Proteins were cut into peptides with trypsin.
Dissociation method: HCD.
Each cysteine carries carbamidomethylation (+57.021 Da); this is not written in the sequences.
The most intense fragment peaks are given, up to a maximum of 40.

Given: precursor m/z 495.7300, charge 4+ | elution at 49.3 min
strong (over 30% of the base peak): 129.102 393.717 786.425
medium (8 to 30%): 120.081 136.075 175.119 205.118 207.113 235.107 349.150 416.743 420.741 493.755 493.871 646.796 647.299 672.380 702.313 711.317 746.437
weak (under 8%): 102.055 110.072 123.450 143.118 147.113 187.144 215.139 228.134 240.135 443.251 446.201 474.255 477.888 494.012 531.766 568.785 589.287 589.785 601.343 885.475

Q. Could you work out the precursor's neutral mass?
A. Computed: 1978.891 Da. Method: (m/z − 1.00728) × 4.

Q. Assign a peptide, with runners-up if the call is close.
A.
- SFNPLEDDDDCQIKKR: 0.90

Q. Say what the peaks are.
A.
mz,ion
120.081,imm F
175.119,y1
711.317,y11^2
647.299,y10^2 isotope
646.796,y10^2
207.113,a2
702.313,y11-H2O^2
349.150,b3
416.743,y6^2
235.107,b2
589.785,y9^2 isotope
446.201,b4
474.255,y7^2
589.287,y9^2
531.766,y8^2
102.055,imm E

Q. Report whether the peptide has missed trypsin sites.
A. Cleavage was missed after K14 and K15, for a total of 2.

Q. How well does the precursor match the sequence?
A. Referenced to the computed m/z of 495.7336, the error is -7.3 ppm.